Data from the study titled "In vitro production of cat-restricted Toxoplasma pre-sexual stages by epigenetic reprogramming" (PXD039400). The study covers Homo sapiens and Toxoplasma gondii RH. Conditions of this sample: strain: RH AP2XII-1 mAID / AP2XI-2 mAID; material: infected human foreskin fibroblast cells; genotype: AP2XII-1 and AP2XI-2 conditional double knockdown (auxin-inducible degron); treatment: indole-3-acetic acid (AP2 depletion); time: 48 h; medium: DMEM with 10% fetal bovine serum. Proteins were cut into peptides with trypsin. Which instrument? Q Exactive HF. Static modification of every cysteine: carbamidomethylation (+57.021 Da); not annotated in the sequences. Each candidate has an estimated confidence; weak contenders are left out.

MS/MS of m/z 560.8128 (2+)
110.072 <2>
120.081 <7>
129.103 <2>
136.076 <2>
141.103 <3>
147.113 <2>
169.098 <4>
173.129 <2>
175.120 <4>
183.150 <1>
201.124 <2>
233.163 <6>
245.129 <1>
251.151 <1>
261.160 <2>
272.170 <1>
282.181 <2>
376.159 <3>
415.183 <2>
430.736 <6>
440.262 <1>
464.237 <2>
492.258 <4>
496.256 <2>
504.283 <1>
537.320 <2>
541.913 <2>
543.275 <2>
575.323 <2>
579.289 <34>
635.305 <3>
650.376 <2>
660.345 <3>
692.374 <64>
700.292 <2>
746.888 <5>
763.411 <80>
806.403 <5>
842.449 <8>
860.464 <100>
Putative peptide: LFPALSVW(+31.99)R
Conf.: good
Not ruled out: none in contention
Modified residues: dioxidation on W8
Chemical formula: C54H81N13O13
Theoretical neutral mass: 1119.6077 Da
Mass error: +3.0 ppm
Bonds covered: 6 of 8
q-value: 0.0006
Species: Toxoplasma gondii
Precursor neutral mass: 1119.611 Da
Interpreted peaks: 120.081 -> Imm-F, 141.103 -> int. PA-CO, 169.098 -> int. PA, 173.129 -> int. LS-CO, 175.120 -> y1, 201.124 -> int. LS, 233.163 -> a2, 245.129 -> int. FP, 261.160 -> b2, 282.181 -> int. PAL, 376.159 -> y2-NH3, 430.736 -> y7 2+, 492.258 -> y3, 579.289 -> y4, 692.374 -> y5, 763.411 -> y6, 842.449 -> y7-H2O, 860.464 -> y7